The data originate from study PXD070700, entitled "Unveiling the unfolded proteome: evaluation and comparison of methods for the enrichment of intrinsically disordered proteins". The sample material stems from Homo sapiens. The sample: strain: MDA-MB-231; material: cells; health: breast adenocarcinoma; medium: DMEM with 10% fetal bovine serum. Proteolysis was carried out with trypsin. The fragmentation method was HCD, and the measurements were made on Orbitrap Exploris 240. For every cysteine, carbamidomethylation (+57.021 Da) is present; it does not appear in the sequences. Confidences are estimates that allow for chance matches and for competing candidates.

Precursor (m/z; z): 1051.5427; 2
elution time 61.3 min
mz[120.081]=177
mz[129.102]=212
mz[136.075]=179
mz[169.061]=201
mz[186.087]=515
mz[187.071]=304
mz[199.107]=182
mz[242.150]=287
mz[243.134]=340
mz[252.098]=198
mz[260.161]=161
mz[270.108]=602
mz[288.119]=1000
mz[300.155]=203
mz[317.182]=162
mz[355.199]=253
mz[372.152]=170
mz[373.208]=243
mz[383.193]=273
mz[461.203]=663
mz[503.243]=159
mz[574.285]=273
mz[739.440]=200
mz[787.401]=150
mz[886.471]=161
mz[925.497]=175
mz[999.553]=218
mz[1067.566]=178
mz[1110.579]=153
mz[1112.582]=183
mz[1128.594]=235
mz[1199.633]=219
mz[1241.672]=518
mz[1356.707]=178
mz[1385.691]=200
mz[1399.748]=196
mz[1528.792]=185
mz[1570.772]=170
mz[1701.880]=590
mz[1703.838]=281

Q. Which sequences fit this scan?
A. EGTLPTFDPTKVLEAGEGQL - fairly confident, 90%

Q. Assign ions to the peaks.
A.
120.081: imm F
169.061: b2-H2O+
186.087: internal-GQ
187.071: b2+
199.107: internal-PT
242.150: y2-H2O+
243.134: y2-NH3+
260.161: y2+
270.108: b3-H2O+
288.119: b3+
300.155: y3-NH3+
317.182: y3+
372.152: internal-GEGQ
383.193: b4-H2O+
461.203: internal-PTFD
503.243: y5+
574.285: y6+
1241.672: y12+
1356.707: y13+
1399.748: b13+
1528.792: b14+
1701.880: y16+